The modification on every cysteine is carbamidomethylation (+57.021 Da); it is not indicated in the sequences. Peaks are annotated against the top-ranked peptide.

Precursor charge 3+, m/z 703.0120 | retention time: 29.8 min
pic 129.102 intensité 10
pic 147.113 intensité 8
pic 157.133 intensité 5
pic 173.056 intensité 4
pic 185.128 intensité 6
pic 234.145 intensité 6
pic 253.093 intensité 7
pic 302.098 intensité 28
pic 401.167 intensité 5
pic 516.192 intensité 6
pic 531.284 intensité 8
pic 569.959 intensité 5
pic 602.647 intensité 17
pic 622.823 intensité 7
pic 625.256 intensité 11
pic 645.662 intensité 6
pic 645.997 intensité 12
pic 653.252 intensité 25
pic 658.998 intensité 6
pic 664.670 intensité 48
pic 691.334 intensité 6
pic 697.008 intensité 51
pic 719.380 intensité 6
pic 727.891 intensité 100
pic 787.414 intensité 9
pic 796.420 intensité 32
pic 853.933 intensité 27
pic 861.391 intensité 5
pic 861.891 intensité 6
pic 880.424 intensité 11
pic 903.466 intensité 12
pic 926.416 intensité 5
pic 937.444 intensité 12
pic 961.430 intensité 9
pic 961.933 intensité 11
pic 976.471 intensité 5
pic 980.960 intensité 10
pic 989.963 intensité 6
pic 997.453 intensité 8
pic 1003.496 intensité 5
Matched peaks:
mz,ion
727.89,y12++
697.01,parent-H2O+++
664.67,y17+++
796.42,y13++
302.10,b3+
853.93,y14++
653.25,b6+
602.65,y15+++
937.44,b16++
646.00,y16+++ isotope
903.47,y15++
880.42,b15++
625.26,a6+
980.96,b17++
129.10,y1-H2O+
787.41,y13-H2O++
147.11,y1+
622.82,y10++
253.09,internal DH
645.66,y16+++
516.19,b5+
234.15,y2+
719.38,y12-NH3++
1003.50,y8+
401.17,b4+
976.47,b9+
173.06,b2+
Best match: DGEVDHPIIQPRSWENSK
Conf.: very strong
Other candidates: none
Elemental formula: C91H139N27O31; Intensity explained: 85%; Bond coverage: 12 of 17; Measured neutral mass: 2106.014 Da; Order taken from the database: P7-I8, P11-E15

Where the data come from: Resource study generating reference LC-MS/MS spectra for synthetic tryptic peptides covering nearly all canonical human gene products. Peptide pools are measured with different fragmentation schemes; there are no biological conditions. Recorded for this sample: run type: standard. The fragments were produced by HCD. The sample consists of synthetic peptides.